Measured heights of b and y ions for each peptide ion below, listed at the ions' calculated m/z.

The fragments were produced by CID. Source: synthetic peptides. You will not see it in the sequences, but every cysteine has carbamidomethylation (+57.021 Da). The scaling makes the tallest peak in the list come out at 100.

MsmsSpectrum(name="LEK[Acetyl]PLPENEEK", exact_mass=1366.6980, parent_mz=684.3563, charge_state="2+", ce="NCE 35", peak_list=[(243.134, 2.0, "b(2)"), (413.239, 49.0, "b(3)"), (510.292, 1.0, "b(4)"), (519.241, 3.0, "y(4)"), (563.293, 47.0, "y(9)^2"), (623.376, 12.0, "b(5)"), (627.814, 1.0, "y(10)^2"), (745.336, 21.0, "y(6)"), (849.472, 1.0, "b(7)"), (858.420, 2.0, "y(7)"), (955.473, 100.0, "y(8)"), (1092.557, 1.0, "b(9)"), (1125.579, 4.0, "y(9)"), (1221.600, 1.0, "b(10)")])

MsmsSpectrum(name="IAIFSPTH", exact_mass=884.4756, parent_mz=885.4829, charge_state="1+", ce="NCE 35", peak_list=[(257.124, 3.0, "y(2)"), (298.213, 2.0, "b(3)"), (354.177, 100.0, "y(3)"), (441.209, 42.0, "y(4)"), (445.281, 3.0, "b(4)"), (532.313, 10.0, "b(5)"), (588.278, 56.0, "y(5)"), (629.366, 8.0, "b(6)"), (701.362, 42.0, "y(6)"), (730.413, 27.0, "b(7)"), (772.399, 20.0, "y(7)")])

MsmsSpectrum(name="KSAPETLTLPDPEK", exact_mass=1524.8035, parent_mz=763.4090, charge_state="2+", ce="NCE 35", peak_list=[(276.155, 2.0, "y(2)"), (287.171, 3.0, "b(3)"), (373.208, 60.0, "y(3)"), (488.235, 2.0, "y(4)"), (513.267, 3.0, "b(5)"), (519.795, 1.0, "b(10)^2"), (585.288, 35.0, "y(5)"), (614.314, 2.0, "b(6)"), (620.327, 11.0, "y(11)^2"), (655.846, 7.0, "y(12)^2"), (690.356, 2.0, "b(13)^2"), (698.372, 13.0, "y(6)"), (699.362, 6.0, "y(13)^2"), (727.398, 9.0, "b(7)"), (799.420, 16.0, "y(7)"), (828.446, 6.0, "b(8)"), (912.504, 7.0, "y(8)"), (941.530, 33.0, "b(9)"), (1013.551, 13.0, "y(9)"), (1038.583, 2.0, "b(10)"), (1142.594, 2.0, "y(10)"), (1153.610, 100.0, "b(11)"), (1239.647, 41.0, "y(11)"), (1310.684, 11.0, "y(12)"), (1379.705, 11.0, "b(13)"), (1397.716, 27.0, "y(13)")])